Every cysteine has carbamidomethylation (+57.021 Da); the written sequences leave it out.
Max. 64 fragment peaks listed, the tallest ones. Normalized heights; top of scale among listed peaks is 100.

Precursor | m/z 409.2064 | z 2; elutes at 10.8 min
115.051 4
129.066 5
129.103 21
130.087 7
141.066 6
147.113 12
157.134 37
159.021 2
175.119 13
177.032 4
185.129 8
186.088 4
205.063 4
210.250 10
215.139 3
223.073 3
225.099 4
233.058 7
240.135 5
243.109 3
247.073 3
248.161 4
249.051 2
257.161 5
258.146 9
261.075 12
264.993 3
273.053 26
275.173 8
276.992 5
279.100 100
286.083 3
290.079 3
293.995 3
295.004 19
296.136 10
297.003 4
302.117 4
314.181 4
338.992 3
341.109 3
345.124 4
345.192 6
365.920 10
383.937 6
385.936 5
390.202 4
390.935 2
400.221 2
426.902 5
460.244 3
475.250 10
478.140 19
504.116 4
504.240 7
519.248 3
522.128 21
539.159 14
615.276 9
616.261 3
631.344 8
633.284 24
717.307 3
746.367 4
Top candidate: ALENDQK
Est. probability: 99%
PTMs: none
Elemental formula: C33H56N10O14
Error: +0.6 ppm
Intensity explained: 27%
Bond coverage: 6 of 6
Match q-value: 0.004
Taxon: Homo sapiens
Neutral mass: 816.398 Da
Peak assignments: {"129.103": "y1-H2O", "130.087": "y1-NH3", "147.113": "y1", "157.134": "a2", "185.129": "b2", "257.161": "y2-H2O", "258.146": "y2-NH3", "275.173": "y2", "390.202": "y3", "504.240": "y4", "615.276": "y5-H2O", "616.261": "y5-NH3", "633.284": "y5", "746.367": "y6"}

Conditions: Taxon: Homo sapiens. Enzyme used for proteolysis: trypsin. Mass spectrometer LTQ Orbitrap, fragmentation HCD.